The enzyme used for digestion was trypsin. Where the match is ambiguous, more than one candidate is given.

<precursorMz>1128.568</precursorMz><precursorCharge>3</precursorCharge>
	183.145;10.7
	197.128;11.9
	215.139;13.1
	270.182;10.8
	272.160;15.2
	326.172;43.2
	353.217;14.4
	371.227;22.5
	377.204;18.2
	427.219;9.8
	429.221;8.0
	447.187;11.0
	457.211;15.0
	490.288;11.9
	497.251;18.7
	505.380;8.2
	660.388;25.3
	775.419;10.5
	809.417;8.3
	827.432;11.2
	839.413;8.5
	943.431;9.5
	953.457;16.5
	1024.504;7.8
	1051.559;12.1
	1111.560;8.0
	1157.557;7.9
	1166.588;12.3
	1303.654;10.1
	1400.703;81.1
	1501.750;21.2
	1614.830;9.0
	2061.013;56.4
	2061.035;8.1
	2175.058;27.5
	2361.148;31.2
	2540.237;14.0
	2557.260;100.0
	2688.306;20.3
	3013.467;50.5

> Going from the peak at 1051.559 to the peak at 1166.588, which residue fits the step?
gap=115.029; residue=aspartate (D); residue mass=115.027

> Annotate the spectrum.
{"y3": 377.20, "y4": 490.29, "y6": 660.39, "y7": 775.42, "y9": 1051.56, "y10": 1166.59, "y11": 1303.65, "y12": 1400.70, "y13": 1501.75, "y14": 1614.83, "y18": 2061.01, "y19": 2175.06, "y20": 2361.15, "y22": 2557.26, "y23": 2688.31, "y26": 3013.47, "b3": 270.18, "b4": 371.23, "b8": 827.43, "y22-NH3": 2540.24, "b4-H2O": 353.22, "b8-H2O": 809.42, "int(PV)": 197.13, "int(IT)": 215.14, "int(GIT)": 272.16, "int(PLD)": 326.17, "int(TPLD)": 427.22, "int(PSFD)": 447.19, "int(PLDM)": 457.21, "int(PVWN)": 497.25}

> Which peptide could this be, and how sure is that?
VGITPLDMPVWNPSFDITPHDYIDGIITEK, 99%

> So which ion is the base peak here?
It is y22 at m/z 2557.260: the last 22 residues (PVWNPSFDITPHDYIDGIITEK), charge 1+.

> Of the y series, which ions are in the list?
y3, y4, y6, y7, y9, y10, y11, y12, y13, y14, y18, y19, y20, y22, y23 and y26.